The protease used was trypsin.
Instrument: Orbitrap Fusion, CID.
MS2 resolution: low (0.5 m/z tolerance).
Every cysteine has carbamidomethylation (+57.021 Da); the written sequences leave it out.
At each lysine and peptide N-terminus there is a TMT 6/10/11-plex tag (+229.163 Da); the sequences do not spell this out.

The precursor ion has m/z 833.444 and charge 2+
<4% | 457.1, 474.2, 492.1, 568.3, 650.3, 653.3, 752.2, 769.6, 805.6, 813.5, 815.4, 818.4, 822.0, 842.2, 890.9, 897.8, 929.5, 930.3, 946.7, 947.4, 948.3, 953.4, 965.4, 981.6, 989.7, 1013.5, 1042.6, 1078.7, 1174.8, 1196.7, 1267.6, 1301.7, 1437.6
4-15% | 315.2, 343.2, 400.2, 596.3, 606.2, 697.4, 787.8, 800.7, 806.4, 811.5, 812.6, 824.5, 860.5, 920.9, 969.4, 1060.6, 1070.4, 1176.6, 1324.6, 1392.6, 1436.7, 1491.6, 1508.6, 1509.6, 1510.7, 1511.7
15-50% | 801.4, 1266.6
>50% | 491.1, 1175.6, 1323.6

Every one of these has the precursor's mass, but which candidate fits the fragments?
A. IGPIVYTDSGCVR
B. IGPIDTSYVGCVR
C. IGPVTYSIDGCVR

(C)
In terms of matched b and y ions, the counts are 8 for A, 8 for B and 17 for C.

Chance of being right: 99%
Labelled peaks: a1 at 315.2, b1 at 343.2, b2 at 400.2, y4-17 at 474.2, y4 at 491.1, y4 iso1 at 492.1, a4 at 568.3, b4 at 596.3, y5 at 606.2, b5 at 697.4, y7 at 806.4, parent-18^2+ at 824.5, b6 at 860.5, b7-18 at 929.5, b7-18 iso1 at 930.3, b7 at 947.4, b7 iso1 at 948.3, y8 at 969.4, b8-18 at 1042.6, b8 at 1060.6, y9 at 1070.4, b9 at 1175.6, b9 iso1 at 1176.6, y11 at 1266.6, y11 iso1 at 1267.6, y12 at 1323.6, y12 iso1 at 1324.6, b11 at 1392.6, b12 at 1491.6